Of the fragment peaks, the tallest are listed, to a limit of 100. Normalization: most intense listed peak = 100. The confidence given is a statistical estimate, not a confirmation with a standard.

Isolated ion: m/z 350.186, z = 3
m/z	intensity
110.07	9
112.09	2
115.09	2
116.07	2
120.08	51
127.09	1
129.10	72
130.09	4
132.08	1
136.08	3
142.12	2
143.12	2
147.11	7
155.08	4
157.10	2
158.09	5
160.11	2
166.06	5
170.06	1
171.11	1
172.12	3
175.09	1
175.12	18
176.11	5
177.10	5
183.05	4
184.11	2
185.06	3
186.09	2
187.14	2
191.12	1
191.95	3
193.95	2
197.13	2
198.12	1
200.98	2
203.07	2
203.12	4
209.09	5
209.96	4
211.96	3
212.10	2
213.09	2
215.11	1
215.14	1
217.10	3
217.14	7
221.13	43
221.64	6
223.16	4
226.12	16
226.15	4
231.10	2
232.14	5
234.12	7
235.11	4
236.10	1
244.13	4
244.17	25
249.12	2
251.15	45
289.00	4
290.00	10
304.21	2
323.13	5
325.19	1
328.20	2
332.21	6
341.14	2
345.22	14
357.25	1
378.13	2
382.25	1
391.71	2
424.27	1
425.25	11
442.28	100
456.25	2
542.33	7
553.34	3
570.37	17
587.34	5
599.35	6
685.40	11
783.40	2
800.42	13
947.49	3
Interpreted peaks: y1 (175.12); y3 (345.22); y4 (442.28); y4^2+ (221.64); y5 (570.37); y6 (685.40); y7 (800.42); y8 (947.49); b2 (249.12); y1-NH3 (158.09); y3-NH3 (328.20); y4-H2O (424.27); y4-NH3 (425.25); y5-NH3 (553.34); y7-NH3 (783.40); y7-H2O^2+ (391.71); a2 (221.13); internal PG-CO (127.09); internal GL-CO (143.12); internal PG (155.08); internal GL (171.11); internal KP (226.15); internal DK (244.13); internal FDD (378.13); imm. R-NH3 (112.09); imm. F (120.08)
Possible peptides:
  TFDDKPGLR (very high, 98%)
Molecular formula: C46H73N13O15 | Share of listed intensity explained: 48% | Cleavages seen: 7 of 8 | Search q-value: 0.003 | Residues whose order the peaks leave open: G7-L8

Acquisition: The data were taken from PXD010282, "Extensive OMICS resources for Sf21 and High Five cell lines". Organisms in this study: Spodoptera frugiperda and Trichoplusia ni. Sample conditions: strain: Sf21; material: cells; extract: tryptic peptides, high pH reversed-phase prefractionated; method: MaxQuant Andromeda peak list, HCD FTMS. Protease for the digest: trypsin. The software merged each recognised isotope cluster into one peak at charge 1.